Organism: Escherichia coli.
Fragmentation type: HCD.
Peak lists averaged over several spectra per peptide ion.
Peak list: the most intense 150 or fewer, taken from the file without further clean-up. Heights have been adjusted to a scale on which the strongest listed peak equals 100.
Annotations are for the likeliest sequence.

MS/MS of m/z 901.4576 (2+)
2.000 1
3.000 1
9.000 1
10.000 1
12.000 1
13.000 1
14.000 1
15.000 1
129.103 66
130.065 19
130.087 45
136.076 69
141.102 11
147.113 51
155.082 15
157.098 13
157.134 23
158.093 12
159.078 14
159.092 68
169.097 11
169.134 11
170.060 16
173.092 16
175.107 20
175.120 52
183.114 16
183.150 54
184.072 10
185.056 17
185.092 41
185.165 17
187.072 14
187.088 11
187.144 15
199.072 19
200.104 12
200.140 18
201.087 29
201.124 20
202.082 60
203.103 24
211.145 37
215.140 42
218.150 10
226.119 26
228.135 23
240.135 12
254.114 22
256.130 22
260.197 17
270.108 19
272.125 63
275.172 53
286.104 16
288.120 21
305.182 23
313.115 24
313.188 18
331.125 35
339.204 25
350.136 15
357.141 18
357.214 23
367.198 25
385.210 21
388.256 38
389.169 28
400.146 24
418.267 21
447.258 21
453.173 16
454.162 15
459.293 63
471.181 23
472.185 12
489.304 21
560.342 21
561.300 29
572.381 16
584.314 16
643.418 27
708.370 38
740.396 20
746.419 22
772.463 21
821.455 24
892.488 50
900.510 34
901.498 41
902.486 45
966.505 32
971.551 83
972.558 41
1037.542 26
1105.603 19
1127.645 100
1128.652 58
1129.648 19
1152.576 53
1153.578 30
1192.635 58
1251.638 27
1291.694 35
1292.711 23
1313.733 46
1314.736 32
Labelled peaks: 147.11 y1+, 218.15 y2+, 275.17 y3+, 388.26 y4+, 459.29 y5+, 572.38 y6+, 643.42 y7+, 772.46 y8+, 971.55 y10+, 1127.65 y12+, 1313.73 y13+, 202.08 b2+, 331.13 b3+, 129.10 y1-H2O+, 130.09 y1-NH3+, 200.14 y2-H2O+, 201.12 y2-NH3+, 184.07 b2-H2O+, 185.06 b2-NH3+, 313.12 b3-H2O+, 400.15 b4-H2O+, 471.18 b5-H2O+, 228.14 internal GVA, 270.11 internal ESA-H2O, 288.12 internal ESA, 313.19 internal AIGA, 385.21 internal EAIA, 159.09 imm(W), 472.19 b5-H2O+ iso1, 972.56 y10+ iso1, 1128.65 y12+ iso1, 1129.65 y12+ iso2, 1314.74 y13+ iso1
Possible sequences:
#1 NSESAWGVAQEAIAIGAK (prob. 99%)
Mods: none
Chemical formula: C78H124N22O27
Matched intensity: 41%
Stretches of unproven order: N1-S2, S4-A5, G7-V8, A9-Q10